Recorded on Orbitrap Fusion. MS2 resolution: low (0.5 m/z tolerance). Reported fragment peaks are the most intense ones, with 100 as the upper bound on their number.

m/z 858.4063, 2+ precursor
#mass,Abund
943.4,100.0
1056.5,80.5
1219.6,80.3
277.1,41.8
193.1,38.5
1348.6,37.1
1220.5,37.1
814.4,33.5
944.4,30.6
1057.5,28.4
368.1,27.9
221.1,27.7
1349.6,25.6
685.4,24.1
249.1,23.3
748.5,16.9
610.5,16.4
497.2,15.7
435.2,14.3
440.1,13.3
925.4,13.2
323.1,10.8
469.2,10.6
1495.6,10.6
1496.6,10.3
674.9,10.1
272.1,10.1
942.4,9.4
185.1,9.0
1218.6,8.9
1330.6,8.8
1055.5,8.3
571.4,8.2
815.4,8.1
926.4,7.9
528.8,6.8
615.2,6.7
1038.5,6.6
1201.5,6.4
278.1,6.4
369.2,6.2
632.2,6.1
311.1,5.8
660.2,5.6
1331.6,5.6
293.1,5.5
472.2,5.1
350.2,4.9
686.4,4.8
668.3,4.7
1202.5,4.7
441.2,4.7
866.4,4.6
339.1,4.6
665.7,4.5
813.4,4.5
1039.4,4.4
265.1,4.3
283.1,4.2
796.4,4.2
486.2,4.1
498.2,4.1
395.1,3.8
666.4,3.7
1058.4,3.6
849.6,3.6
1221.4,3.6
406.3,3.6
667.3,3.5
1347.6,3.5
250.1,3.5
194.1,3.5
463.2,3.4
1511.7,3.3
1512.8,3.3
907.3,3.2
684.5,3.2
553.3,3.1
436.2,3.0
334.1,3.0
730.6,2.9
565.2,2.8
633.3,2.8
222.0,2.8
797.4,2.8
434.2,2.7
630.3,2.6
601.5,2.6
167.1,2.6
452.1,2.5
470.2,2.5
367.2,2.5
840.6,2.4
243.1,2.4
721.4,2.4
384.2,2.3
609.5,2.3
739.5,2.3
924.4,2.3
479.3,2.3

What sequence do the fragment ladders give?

Precursor neutral mass is 1714.798 Da (m/z 858.4063, charge state 2+).

The y ladder begins at 19.018 (water plus a proton) and is read from the C-terminus:
y? 185.1: +166.1 = a gap of unknown composition
y? 272.1: +87.0 = S
y? 435.2: +163.1 = Y
y? 571.4: +136.2 = a gap of unknown composition
y? 685.4: +114.0 = N
y? 814.4: +129.0 = E
y? 943.4: +129.0 = E
y? 1056.5: +113.1 = L/I
y? 1219.6: +163.1 = Y
y? 1348.6: +129.0 = E
y? 1495.6: +147.0 = F
Delta mass, final y ion to intact peptide (MH+): 220.2 = a gap that could be G + Y

b series, N-terminal end first, starting from the mass of a proton (1.007):
b2 221.1: +220.1 = a gap that could be G + Y
b3 368.1: +147.0 = F
b4 497.2: +129.1 = E
b5 660.2: +163.0 = Y

So far the sequence reads <220.1>FEYLEEN<136.2>YS<166.1>, with masses in place of the unread parts. Mass does not tell L from I, so L stands for either.

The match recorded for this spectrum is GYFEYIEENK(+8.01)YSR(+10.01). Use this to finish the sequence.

220.1 Da is GY, whose residues add up to 220.085.
136.2 Da is K(+8.01), whose residues add up to 136.109.
166.1 Da is R(+10.01), whose residues add up to 166.109.
Total: 1714.796 Da calculated, 1714.798 Da from the precursor.

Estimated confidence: 0.99
Fragment annotation: y1-H2O+ = 167.1, y1+ = 185.1, a2+ = 193.1, b2+ = 221.1, y2+ = 272.1, b3-H2O+ = 350.2, b3+ = 368.1, b3+ M+1 = 369.2, y3+ = 435.2, y3+ M+1 = 436.2, a4+ = 469.2, y7++ = 472.2, b4-H2O+ = 479.3, b4+ = 497.2, b4+ M+1 = 498.2, y8++ = 528.8, y4-H2O+ = 553.3, y4+ = 571.4, y9++ = 610.5, a5+ = 632.2, b5+ = 660.2, y5-NH3+ = 668.3, y10++ = 674.9, y5+ = 685.4, y5+ M+1 = 686.4, y11++ = 748.5, y6-H2O+ = 796.4, y6+ = 814.4, y6+ M+1 = 815.4, y7-H2O+ = 925.4, y7+ = 943.4, y7+ M+1 = 944.4, y8-H2O+ = 1038.5, y8+ = 1056.5, y8+ M+1 = 1057.5, y9-H2O+ = 1201.5, y9+ = 1219.6, y9+ M+1 = 1220.5, y10-H2O+ = 1330.6, y10+ = 1348.6, y10+ M+1 = 1349.6, y11+ = 1495.6, y11+ M+1 = 1496.6